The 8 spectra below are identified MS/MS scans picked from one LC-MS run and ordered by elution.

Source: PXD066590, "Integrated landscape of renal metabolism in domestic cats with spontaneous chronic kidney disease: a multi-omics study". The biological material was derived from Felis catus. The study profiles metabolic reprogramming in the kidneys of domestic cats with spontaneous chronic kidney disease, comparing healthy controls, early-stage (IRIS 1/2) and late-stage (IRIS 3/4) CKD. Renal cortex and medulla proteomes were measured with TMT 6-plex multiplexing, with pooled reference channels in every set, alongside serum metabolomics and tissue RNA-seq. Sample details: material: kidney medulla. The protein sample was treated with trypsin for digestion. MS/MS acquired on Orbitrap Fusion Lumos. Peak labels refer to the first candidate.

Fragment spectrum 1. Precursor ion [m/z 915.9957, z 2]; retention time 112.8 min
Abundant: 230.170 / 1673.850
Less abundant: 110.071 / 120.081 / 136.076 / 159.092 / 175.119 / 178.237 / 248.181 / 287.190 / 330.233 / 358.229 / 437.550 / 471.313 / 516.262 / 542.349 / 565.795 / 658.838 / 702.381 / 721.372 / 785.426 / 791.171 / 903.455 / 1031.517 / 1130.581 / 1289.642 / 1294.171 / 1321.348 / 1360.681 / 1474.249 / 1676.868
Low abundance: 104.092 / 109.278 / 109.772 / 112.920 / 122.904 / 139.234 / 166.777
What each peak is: y1 +R at 175.119; y10 at 1289.642; y11 +A at 1360.681; b1 +[TMT6plex]-G at 287.190; b2 +A at 358.229; b3 +L at 471.313; b4 +A at 542.349; b5 +C[Carbamidomethyl] at 702.381; b7 +SN at 903.455; b8 +Q at 1031.517; b9 +V at 1130.581; a2 at 330.233; W immonium at 159.092; cleaved tag at 230.170
Putative peptide: [TMT6plex]-GALAC[Carbamidomethyl]SNQVWILNR
Probability correct: 99%
Also possible: nothing close
Molecular formula: C77[13C]4H132N23[15N]O22S | Calculated monoisotopic mass: 1829.9773 Da | Taxon: Felis catus | Order not shown by the fragments: S6-N7, W10-N13

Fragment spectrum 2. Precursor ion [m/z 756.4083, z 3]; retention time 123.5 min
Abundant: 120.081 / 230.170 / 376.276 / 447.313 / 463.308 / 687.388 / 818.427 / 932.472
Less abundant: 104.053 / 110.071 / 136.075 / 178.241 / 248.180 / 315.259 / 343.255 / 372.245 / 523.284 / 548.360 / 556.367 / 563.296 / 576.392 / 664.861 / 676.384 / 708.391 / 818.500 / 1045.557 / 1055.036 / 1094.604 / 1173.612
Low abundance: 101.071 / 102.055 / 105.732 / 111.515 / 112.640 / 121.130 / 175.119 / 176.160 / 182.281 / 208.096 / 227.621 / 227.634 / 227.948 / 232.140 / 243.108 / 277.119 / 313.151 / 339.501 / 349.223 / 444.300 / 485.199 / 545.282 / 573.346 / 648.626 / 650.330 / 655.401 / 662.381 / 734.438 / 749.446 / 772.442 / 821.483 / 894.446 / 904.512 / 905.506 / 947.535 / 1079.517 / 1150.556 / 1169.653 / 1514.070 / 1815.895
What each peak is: y1 +K[TMT6plex] at 376.276; y2 +S at 463.308; y3 +L at 576.392; y5 +NQ at 818.500; y6 +E at 947.535; y7 +F at 1094.604; b1 +[TMT6plex]-I at 343.255; b2 +T at 444.300; b3 +E at 573.346; b4 +N at 687.388; b5 +M at 818.427; b6 +N at 932.472; b7 +L at 1045.557; b8 +Q at 1173.612; a1 at 315.259; internal NQ at 243.108; internal FE at 277.119; Q immonium at 101.071; E immonium at 102.055; M immonium at 104.053; F immonium at 120.081; cleaved tag at 230.170
Putative peptide: [TMT6plex]-ITENMNLQFENQLSK[TMT6plex]
Probability correct: 99%
Also possible: nothing close
Molecular formula: C93[13C]8H165N23[15N]2O31S | Calculated monoisotopic mass: 2266.2033 Da | Taxon: Felis catus | Order not shown by the fragments: N11-Q12

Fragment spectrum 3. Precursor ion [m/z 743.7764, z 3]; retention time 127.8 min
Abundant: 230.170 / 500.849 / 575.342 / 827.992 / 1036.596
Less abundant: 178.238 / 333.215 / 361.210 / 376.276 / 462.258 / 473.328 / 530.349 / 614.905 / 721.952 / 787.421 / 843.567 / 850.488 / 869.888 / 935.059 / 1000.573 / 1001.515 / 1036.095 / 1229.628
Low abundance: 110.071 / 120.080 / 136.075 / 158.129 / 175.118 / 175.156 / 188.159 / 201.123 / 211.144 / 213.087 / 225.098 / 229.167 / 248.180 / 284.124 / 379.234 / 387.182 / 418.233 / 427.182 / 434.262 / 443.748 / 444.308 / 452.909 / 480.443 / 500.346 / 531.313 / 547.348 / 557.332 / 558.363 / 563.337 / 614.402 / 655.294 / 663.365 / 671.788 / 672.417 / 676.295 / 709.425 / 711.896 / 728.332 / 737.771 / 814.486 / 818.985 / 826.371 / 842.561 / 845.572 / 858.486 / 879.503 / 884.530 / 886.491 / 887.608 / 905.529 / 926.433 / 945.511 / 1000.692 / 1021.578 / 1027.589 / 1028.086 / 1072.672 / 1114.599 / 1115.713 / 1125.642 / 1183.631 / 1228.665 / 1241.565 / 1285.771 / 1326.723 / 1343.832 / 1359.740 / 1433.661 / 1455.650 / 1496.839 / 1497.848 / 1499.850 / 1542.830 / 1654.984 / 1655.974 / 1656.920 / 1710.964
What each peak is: y1 +K[TMT6plex] at 376.276; y2 +P at 473.328; y3 +G at 530.349; y4 +K[TMT6plex] at 887.608; y4++ at 444.308; y5 +L at 1000.692; y5++ at 500.849; y6 +D at 1115.713; y6++ at 558.363; y7++ +L at 614.905; y8 +D at 1343.832; y8++ at 672.417; y9++ +V at 721.952; y11 +PD at 1654.984; y11++ at 827.992; y12++ +L at 884.530; y13++ +T at 935.059; b1 +[TMT6plex]-M at 361.210; b2 +T at 462.258; b3 +L at 575.342; b5 +PD at 787.421; b6 +V at 886.491; b7 +D at 1001.515; b8 +L at 1114.599; b9 +D at 1229.628; b11++ +LK[TMT6plex] at 850.488; y11-H2O++ at 818.985; b3-H2O at 557.332; a1 at 333.215; a2 at 434.262; a3 at 547.348; parent-H2O+++ at 737.771; internal LP at 211.144; internal PD at 213.087; internal PDVD at 427.182; internal PDVDLD at 655.294; cleaved tag at 230.170; y11 isotope at 1655.974
Putative peptide: [TMT6plex]-MTLPDVDLDLK[TMT6plex]GPK[TMT6plex]
Probability correct: 99%
Also possible: nothing close
Molecular formula: C92[13C]12H176N19[15N]3O28S | Calculated monoisotopic mass: 2228.3059 Da | Taxon: Felis catus | Order not shown by the fragments: P4-D5

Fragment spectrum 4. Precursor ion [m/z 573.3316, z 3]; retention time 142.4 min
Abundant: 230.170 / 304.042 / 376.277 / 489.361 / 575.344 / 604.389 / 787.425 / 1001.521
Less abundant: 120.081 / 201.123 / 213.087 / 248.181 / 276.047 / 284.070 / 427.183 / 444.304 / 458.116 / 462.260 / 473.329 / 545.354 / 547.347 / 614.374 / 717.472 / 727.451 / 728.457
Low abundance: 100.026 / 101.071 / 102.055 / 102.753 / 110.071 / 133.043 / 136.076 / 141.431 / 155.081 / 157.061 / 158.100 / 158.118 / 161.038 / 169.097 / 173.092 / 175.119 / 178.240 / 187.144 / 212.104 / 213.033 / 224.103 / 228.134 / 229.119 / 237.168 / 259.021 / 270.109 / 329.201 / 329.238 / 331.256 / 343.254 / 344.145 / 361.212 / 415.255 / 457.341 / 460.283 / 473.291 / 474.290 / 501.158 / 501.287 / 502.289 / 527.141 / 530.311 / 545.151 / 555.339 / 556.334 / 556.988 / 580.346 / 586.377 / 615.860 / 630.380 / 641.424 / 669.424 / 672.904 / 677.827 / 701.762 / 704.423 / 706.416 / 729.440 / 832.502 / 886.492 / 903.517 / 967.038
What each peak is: y1 +K[TMT6plex] at 376.277; y2 +L at 489.361; y3 +D at 604.389; y4 +L at 717.472; y5 +D at 832.502; b1 +[TMT6plex]-M at 361.212; b2 +T at 462.260; b3 +L at 575.344; b5 +PD at 787.425; b6 +V at 886.492; b7 +D at 1001.521; y3-H2O at 586.377; a3 at 547.347; internal DLD at 344.145; internal PDVD at 427.183; cleaved tag at 230.170
Putative peptide: [TMT6plex]-MTLPDVDLDLK[TMT6plex]
Probability correct: 99%
Also possible: nothing close
Molecular formula: C71[13C]8H134N14[15N]2O23S | Calculated monoisotopic mass: 1716.9738 Da | Taxon: Felis catus | Order not shown by the fragments: P4-D5

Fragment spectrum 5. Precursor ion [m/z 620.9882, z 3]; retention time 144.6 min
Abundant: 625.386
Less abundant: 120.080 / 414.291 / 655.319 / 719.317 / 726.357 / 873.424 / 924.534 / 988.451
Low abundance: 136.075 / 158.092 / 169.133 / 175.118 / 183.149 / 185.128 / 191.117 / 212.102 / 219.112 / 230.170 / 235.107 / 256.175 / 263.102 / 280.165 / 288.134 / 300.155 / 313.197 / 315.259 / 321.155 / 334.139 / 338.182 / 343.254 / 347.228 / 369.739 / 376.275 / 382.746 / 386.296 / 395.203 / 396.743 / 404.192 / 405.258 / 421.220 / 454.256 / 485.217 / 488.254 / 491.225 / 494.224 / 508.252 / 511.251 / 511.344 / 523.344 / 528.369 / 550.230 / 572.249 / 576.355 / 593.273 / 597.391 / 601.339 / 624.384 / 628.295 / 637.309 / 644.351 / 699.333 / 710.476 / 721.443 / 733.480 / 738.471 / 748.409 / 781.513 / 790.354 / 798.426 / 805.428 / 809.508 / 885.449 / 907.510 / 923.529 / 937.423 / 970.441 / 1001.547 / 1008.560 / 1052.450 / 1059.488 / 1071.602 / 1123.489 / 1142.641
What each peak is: y1 +R at 175.118; y2 +Y at 338.182; y3 +M[Oxidation] at 485.217; y4 +S at 572.249; y5 +F at 719.317; y6 +A at 790.354; y7 +F at 937.423; y8 +D at 1052.450; y9 +A at 1123.489; b1 +[TMT6plex]-I at 343.254; b2 +A at 414.291; b3 +P at 511.344; b4 +N at 625.386; b5 +L at 738.471; b6 +A at 809.508; b7 +D at 924.534; b8 +F at 1071.602; b9 +A at 1142.641; y1-NH3 at 158.092; y2-NH3 at 321.155; y3-CH4SO at 421.220; y4-CH4SO at 508.252; y5-CH4SO at 655.319; y6-CH4SO at 726.357; y7-CH4SO at 873.424; y8-CH4SO at 988.451; y9-CH4SO at 1059.488; b5-NH3 at 721.443; b7-NH3 at 907.510; a1 at 315.259; a2 at 386.296; a4 at 597.391; a5 at 710.476; a6 at 781.513; internal LA at 185.128; internal FA-CO at 191.117; internal PN at 212.102; internal FA at 219.112; internal FS at 235.107; internal DF at 263.102; internal LAD at 300.155; internal ADF at 334.139; internal PNLAD at 511.251; F immonium at 120.080; Y immonium at 136.075; cleaved tag at 230.170
Putative peptide: [TMT6plex]-IAPNLADFAFSM[Oxidation]YR
Probability correct: 99%
Also possible: nothing close
Molecular formula: C83[13C]4H130N19[15N]O23S | Calculated monoisotopic mass: 1859.9443 Da | Taxon: Felis catus | Order not shown by the fragments: none

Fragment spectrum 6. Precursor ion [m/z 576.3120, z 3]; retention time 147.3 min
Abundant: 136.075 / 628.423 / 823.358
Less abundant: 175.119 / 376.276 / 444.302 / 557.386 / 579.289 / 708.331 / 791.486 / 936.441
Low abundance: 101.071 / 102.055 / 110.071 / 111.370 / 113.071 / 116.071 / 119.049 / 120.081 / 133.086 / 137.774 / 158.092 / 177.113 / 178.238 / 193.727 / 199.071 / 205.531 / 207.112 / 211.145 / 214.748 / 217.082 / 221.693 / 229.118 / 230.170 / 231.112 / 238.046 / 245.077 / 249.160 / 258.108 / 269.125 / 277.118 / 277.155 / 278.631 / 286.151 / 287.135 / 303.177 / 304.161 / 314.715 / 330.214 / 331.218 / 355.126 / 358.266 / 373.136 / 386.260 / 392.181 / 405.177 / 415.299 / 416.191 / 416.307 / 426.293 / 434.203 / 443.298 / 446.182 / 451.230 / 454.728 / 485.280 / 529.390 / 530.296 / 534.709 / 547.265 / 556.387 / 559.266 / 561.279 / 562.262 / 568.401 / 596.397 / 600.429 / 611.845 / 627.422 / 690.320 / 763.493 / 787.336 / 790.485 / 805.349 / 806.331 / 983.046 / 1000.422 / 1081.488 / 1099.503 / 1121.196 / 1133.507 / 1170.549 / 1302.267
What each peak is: y1 +R at 175.119; y2 +E at 304.161; y3 +F at 451.230; y4 +Q at 579.289; y5 +E at 708.331; y6 +D at 823.358; y7 +I at 936.441; y8 +Y at 1099.503; y9 +A at 1170.549; b1 +[TMT6plex]-T at 331.218; b2 +I at 444.302; b3 +I at 557.386; b4 +A at 628.423; b5 +Y at 791.486; y1-NH3 at 158.092; y2-H2O at 286.151; y2-NH3 at 287.135; y3-NH3 at 434.203; y4-H2O at 561.279; y4-NH3 at 562.262; y5-H2O at 690.320; y6-H2O at 805.349; y6-NH3 at 806.331; y8-H2O at 1081.488; b2-H2O at 426.293; a2 at 416.307; a3 at 529.390; a4 at 600.429; a5 at 763.493; internal DE-CO at 217.082; internal ID at 229.118; internal DE at 245.077; internal YI-CO at 249.160; internal EQ at 258.108; internal FE at 277.118; internal YI at 277.155; internal DEQ-H2O at 355.126; internal DEQ at 373.136; internal YID at 392.181; internal EQF at 405.177; Q immonium at 101.071; E immonium at 102.055; F immonium at 120.081; Y immonium at 136.075; cleaved tag at 230.170
Putative peptide: [TMT6plex]-TIIAYIDEQFER
Probability correct: 99%
Also possible: nothing close
Molecular formula: C76[13C]4H124N17[15N]O24 | Calculated monoisotopic mass: 1725.9140 Da | Taxon: Felis catus | Order not shown by the fragments: none

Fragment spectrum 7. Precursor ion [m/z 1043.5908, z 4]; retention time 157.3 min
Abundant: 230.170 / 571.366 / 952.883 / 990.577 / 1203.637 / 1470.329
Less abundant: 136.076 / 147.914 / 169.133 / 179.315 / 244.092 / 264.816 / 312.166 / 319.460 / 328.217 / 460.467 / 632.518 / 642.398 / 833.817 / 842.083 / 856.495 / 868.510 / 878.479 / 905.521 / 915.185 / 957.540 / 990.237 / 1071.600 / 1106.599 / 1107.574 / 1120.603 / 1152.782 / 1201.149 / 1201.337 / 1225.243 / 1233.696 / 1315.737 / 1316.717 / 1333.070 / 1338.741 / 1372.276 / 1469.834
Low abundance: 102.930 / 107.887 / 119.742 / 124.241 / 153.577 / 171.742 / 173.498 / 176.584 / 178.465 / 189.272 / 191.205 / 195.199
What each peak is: y8 at 878.479; y10 +VE at 1106.599; y11 +P at 1203.637; y12 +L at 1316.717; y24++ at 1469.834; b3 +[TMT6plex]-LLD at 571.366; b4 +A at 642.398; b6 +VD at 856.495; b7 +T at 957.540; b8 +Y at 1120.603; b9 +I at 1233.696; b22+++ at 990.237; b32+++ at 1333.070; y3-NH3 at 312.166; y17-H2O++ at 1071.600; Y immonium at 136.076; cleaved tag at 230.170; y24++ isotope at 1470.329
Putative peptide: [TMT6plex]-LLDAVDTYIPVPTRDLEK[TMT6plex]PFLLPVESVYSIPGR
Probability correct: 90%
Also possible: nothing close
Molecular formula: C189[13C]8H314N42[15N]2O54 | Calculated monoisotopic mass: 4170.3386 Da | Taxon: Felis catus | Order not shown by the fragments: L1-D3, V5-D6, P10-L21, V24-E25, S26-G32

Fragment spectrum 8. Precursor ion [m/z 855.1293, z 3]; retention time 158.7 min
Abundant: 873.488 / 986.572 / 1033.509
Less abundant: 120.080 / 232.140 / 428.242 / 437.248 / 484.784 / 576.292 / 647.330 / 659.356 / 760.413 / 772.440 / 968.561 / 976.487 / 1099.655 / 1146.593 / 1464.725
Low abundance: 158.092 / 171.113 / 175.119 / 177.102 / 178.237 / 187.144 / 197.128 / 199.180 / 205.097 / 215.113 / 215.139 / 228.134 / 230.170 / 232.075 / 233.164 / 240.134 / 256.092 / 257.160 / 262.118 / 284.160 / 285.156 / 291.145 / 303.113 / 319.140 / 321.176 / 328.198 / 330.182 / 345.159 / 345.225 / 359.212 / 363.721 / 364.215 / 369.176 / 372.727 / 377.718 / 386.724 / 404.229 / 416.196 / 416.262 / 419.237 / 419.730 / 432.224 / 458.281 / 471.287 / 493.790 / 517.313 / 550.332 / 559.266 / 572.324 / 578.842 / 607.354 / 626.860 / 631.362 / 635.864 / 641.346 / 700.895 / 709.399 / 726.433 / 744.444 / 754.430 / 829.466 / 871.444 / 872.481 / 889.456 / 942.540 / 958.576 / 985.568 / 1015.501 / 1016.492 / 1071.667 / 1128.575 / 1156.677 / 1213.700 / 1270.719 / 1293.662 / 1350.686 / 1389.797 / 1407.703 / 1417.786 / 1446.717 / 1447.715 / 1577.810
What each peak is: y1 +R at 175.119; y2 +G at 232.140; y3 +L at 345.225; y4 +A at 416.262; y5 +C[Carbamidomethyl] at 576.292; y6 +A at 647.330; y7 +L at 760.413; y8 +E at 889.456; y9 +S at 976.487; y10 +G at 1033.509; y11 +L at 1146.593; y12 +F at 1293.662; y13 +G at 1350.686; y14 +G at 1407.703; y15 +G at 1464.725; y16 +I at 1577.810; b1 +[TMT6plex]-E at 359.212; b2 +V at 458.281; b3 +N at 572.324; b4 +S at 659.356; b5 +I at 772.440; b6 +T at 873.488; b7 +I at 986.572; b8 +I at 1099.655; b9 +G at 1156.677; b10 +G at 1213.700; b11 +G at 1270.719; b12 +F at 1417.786; y1-NH3 at 158.092; y2-NH3 at 215.113; y3-NH3 at 328.198; y5-NH3 at 559.266; y8-H2O at 871.444; y10-H2O at 1015.501; y11-H2O at 1128.575; y15-H2O at 1446.717; b4-H2O at 641.346; b5-H2O at 754.430; b7-H2O at 968.561; a4 at 631.362; a5 at 744.444; a7 at 958.576; a8 at 1071.667; a12 at 1389.797; internal IG at 171.113; internal GF-CO at 177.102; internal IT-CO at 187.144; internal IT-H2O at 197.128; internal GF at 205.097; internal IT at 215.139; internal IGG at 228.134; internal AC[Carbamidomethyl] at 232.075; internal GGF at 262.118; internal IGGG at 285.156; internal AC[Carbamidomethyl]A at 303.113; internal GGGF at 319.140; internal LAC[Carbamidomethyl] at 345.159; internal LAC[Carbamidomethyl]A at 416.196; F immonium at 120.080; cleaved tag at 230.170; y15-H2O isotope at 1447.715
Putative peptide: [TMT6plex]-EVNSITIIGGGFLGSELAC[Carbamidomethyl]ALGR
Probability correct: 99%
Also possible: nothing close
Molecular formula: C109[13C]4H188N29[15N]O35S | Calculated monoisotopic mass: 2562.3679 Da | Taxon: Felis catus | Order not shown by the fragments: none